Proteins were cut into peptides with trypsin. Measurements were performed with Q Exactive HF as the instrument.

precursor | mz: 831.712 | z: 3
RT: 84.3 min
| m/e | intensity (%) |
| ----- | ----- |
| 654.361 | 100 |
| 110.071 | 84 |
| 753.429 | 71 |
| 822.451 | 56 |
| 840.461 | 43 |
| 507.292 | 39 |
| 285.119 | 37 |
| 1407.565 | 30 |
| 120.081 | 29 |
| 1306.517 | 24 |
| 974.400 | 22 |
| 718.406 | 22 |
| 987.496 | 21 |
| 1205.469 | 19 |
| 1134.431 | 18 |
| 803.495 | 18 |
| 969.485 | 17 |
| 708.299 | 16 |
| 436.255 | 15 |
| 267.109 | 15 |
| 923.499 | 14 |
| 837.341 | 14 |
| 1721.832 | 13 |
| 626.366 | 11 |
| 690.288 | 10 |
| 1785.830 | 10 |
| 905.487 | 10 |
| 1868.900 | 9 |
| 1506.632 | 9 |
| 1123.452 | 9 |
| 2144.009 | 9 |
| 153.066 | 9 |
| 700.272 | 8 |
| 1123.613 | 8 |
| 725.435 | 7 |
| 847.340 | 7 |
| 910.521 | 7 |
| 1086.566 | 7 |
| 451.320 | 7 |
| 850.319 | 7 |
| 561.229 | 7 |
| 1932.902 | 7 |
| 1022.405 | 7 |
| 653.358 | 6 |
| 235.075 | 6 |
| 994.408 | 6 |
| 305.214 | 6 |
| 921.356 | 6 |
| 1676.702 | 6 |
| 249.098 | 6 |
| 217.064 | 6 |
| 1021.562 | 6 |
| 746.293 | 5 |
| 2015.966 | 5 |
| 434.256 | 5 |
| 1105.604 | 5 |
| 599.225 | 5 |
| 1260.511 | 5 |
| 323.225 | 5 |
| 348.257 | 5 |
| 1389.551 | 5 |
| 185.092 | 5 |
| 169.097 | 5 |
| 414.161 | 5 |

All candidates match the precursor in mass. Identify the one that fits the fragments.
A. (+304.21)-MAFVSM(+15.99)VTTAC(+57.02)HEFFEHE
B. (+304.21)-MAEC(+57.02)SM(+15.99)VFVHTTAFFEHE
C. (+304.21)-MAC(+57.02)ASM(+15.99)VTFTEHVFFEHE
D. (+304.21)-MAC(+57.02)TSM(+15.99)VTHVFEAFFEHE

(+304.21)-MAFVSM(+15.99)VTTAC(+57.02)HEFFEHE, labeled A. Matches (b and y ions) = 20 for A, 8 for B, 8 for C and 8 for D.

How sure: 99%
Assignments:
b3 654.361
H immonium 110.071
b4 753.429
b5-18 822.451
b5 840.461
b2 507.292
y2 285.119
y11 1407.565
F immonium 120.081
y10 1306.517
y7 974.400
b6 987.496
y9 1205.469
y8 1134.431
b6-18 969.485
y5 708.299
b1 436.255
y2-18 267.109
b6-64 923.499
y6 837.341
b13-64 1721.832
a3 626.366
y5-18 690.288
b13 1785.830
b14-64 1868.900
y12 1506.632
b8-64 1123.613
a4 725.435
b7 1086.566
y4 561.229
b14 1932.902
internal SM(+15.99) 235.075
cleaved tag 305.214
y14-64 1676.702
internal SM(+15.99)-18 217.064
b15-64 2015.966
y11-18 1389.551
y3 414.161